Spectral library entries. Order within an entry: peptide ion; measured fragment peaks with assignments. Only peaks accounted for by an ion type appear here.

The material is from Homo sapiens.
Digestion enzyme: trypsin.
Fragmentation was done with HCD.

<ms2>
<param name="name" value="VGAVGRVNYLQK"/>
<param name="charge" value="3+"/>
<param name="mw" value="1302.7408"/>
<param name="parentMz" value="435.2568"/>
<mz_values>101.0717 129.0667 129.1029 130.0869 136.0763 143.1185 147.1134 157.0978 171.1131 228.1348 242.1513 257.1616 258.1454 275.1722 388.2580 489.2817 538.8159 574.3356 594.3362 602.8460 977.5571</mz_values>
<intensity_values>225 94 800 495 319 96 699 402 64 159 77 202 352 183 56 146 196 265 140 1000 54</intensity_values>
<assignment>"imm(Q)" "int. GA" "a2" "y1-17" "imm(Y)" "int. AV-28" "y1" "b2" "int. AV" "b3" "int. LQ" "y2-18" "y2-17" "y2" "y3" "y8(2+)" "y9(2+)" "y10(2+)" "y11-17(2+)" "y11(2+)" "y8"</assignment>
</ms2>
Posterior probability: 0.99

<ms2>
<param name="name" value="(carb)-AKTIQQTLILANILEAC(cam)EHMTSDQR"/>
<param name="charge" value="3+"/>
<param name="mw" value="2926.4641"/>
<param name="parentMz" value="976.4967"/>
<mz_values>215.1379 226.1176 227.1748 242.1497 243.1447 257.1234 299.1706 303.1767 325.1862 326.1811 327.1634 343.1964 344.1919 412.2560 439.2641 505.2350 567.3173 568.3074 606.2828 737.3178 738.8075 852.3659 874.3770 887.8928 944.4344 1000.9793 1003.4164 1057.5177 1108.0449 1163.0602 1163.4402 1172.0698 1227.1021 1227.5953 1234.4913 1236.1022 1292.6497 1334.6573 1343.1770 1363.5219 1476.6139 1589.7188 1703.7352 1774.7827 1887.8562 1888.8622 2000.9573</mz_values>
<intensity_values>99 206 68 92 470 128 108 1000 70 308 309 104 431 118 238 79 130 90 213 189 93 108 231 208 347 243 148 190 301 76 225 253 85 288 360 220 180 96 169 414 415 79 189 256 148 232 79</intensity_values>
<assignment>"int. TI" "b2-17" "int. LI" "int. IQ" "b2" "int. QQ" "int. LAN" "y2" "int. TIQ-18" "b3-18" "b3-17" "int. TIQ" "b3" "int. ILAN" "b4-18" "y4" "b5-18" "b5-17" "y5" "y6" "y12(2+)" "y14(2+)" "y7" "y15(2+)" "y16(2+)" "y17(2+)" "y8" "y18(2+)" "y19(2+)" "y20-18(2+)" "y9" "y20(2+)" "y21-18(2+)" "y21-17(2+)" "y10" "y21(2+)" "y22(2+)" "y23-17(2+)" "y23(2+)" "y11" "y12" "y13" "y14" "y15" "y16" "y16 isotope" "y17"</assignment>
</ms2>
Posterior probability: 0.90
Runners-up: AK(carb)TIQQTLILANILEAC(cam)EHMTSDQR (0.10)

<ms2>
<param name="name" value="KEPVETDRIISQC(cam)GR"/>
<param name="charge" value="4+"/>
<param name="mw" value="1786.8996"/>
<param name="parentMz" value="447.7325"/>
<mz_values>133.0431 175.1189 232.1403 240.1341 241.1165 258.1454 337.1878 355.1977 392.1705 426.2739 454.2665 478.2459 495.2745 503.2033 520.2297 525.7869 534.7877 552.7831 590.2352 591.3297 594.7933 603.3062 607.2628 625.8397 634.8480 658.8222 659.3181 667.8272</mz_values>
<intensity_values>118 185 419 426 103 248 139 218 1000 106 526 243 108 247 259 114 352 227 159 186 349 998 311 228 203 283 314 298</intensity_values>
<assignment>"imm(C(cam))" "y1" "y2" "b2-18" "b2-17" "b2" "b3-18" "b3" "y3" "a4" "b4" "b8(2+)" "y8(2+)" "y4-17" "y4" "b9-18(2+)" "b9(2+)" "y9(2+)" "y5-17" "b10(2+)" "y10-17(2+)" "y10(2+)" "y5" "b11-18(2+)" "b11(2+)" "y11-18(2+)" "y11-17(2+)" "y11(2+)"</assignment>
</ms2>
Posterior probability: 0.99

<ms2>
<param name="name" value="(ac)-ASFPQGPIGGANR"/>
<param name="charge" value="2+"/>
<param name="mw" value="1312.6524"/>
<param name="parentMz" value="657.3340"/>
<mz_values>120.0806 155.0819 173.0919 175.1182 183.0763 198.1237 201.0865 226.1183 245.1283 283.1404 330.1451 342.6955 348.1562 417.2202 435.2322 474.2419 475.2465 483.7586 557.2949 684.3790 741.4000 852.4296 869.4577 966.5109 1113.5710</mz_values>
<intensity_values>284 25 48 47 254 54 179 290 23 109 133 20 17 42 27 149 202 881 126 258 634 57 191 1000 74</intensity_values>
<assignment>"imm(F)" "int. GP" "a2" "y1" "b2-18" "int. PQ-28" "b2" "int. PQ" "int. FP" "int. PQG" "b3-18" "y7(2+)" "b3" "y4" "y9(2+)" "y5" "y10-17(2+)" "y10(2+)" "y11(2+)" "y7" "y8" "y9-17" "y9" "y10" "y11"</assignment>
</ms2>
Posterior probability: 0.99

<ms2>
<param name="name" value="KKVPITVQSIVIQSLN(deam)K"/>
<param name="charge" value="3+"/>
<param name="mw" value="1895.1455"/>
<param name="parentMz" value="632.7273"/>
<mz_values>129.1034 147.1140 173.1297 183.1507 185.1662 201.1249 211.1460 213.1610 228.1368 242.1518 257.1985 262.1421 282.1839 294.1828 300.1944 311.1739 312.1925 329.1839 338.2582 356.2676 375.2257 411.2621 462.2597 548.3964 566.4062 572.3087 573.2937 590.3200 649.4462 667.4545 703.4041 766.5249 802.4738 915.5549 963.6151 1002.5883 1113.6235 1130.6536</mz_values>
<intensity_values>243 118 409 588 178 201 199 112 104 107 92 213 83 187 82 162 201 151 140 238 101 101 438 65 78 132 315 278 151 162 912 153 1000 225 64 493 136 106</intensity_values>
<assignment>"b2(2+)" "y1" "int. TV-28" "int. PI-28" "int. IV-28" "int. TV" "int. PI" "int. IV" "int. VQ" "int. IQ" "b2" "y2" "int. SIV-18" "int. PIT-18" "int. SIV" "int. TVQ-18" "int. PIT" "int. TVQ" "b3-18" "b3" "y3" "int. VPIT" "y4" "b5-18" "b5" "y5-18" "y5-17" "y5" "b6-18" "b6" "y6" "b7" "y7" "y8" "b9-18" "y9" "y10-17" "y10"</assignment>
</ms2>
Posterior probability: 0.99